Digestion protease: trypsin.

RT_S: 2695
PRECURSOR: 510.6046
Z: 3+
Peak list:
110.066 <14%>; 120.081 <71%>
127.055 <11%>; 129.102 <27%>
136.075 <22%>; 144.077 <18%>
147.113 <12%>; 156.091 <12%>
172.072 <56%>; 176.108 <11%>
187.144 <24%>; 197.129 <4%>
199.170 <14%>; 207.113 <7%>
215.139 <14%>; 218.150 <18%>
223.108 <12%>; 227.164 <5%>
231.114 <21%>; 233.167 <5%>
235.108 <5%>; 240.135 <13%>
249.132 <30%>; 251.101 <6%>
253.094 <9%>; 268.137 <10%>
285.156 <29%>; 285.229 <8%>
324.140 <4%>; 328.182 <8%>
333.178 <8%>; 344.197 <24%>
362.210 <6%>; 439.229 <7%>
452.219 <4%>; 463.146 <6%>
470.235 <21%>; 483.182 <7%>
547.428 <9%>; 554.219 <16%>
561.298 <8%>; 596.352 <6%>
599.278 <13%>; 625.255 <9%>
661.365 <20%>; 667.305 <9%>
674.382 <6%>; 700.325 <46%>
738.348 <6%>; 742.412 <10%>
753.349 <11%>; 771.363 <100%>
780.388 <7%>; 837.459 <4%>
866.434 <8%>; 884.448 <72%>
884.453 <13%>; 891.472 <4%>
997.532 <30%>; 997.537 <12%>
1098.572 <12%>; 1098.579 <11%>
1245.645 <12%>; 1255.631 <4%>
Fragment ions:
mz,ion
147.113,y(1)
218.150,y(2)
333.178,y(3)
470.235,y(4)
599.278,y(5)
700.325,y(6)
771.363,y(7)
884.448,y(8)
997.532,y(9)
1098.579,y(10)
1245.645,y(11)
172.072,b(2)
285.156,b(3)
129.102,y(1)-18
753.349,y(7)-18
866.434,y(8)-18
742.412,b(7)-17
144.077,a(2)
187.144,TL-28 internal
197.129,TL-18 internal
215.139,TL internal
253.094,HD internal
344.197,IFT-18 internal
362.210,IFT internal
483.182,TEHD internal
120.081,imm. F
Interpretation: NGIFTLLATEHDAK (confidence 0.99)
Molecular formula: C68H108N18O22
Theoretical neutral mass: 1528.7886 Da
Precursor mass error: +2.2 ppm
Explained intensity: 63%
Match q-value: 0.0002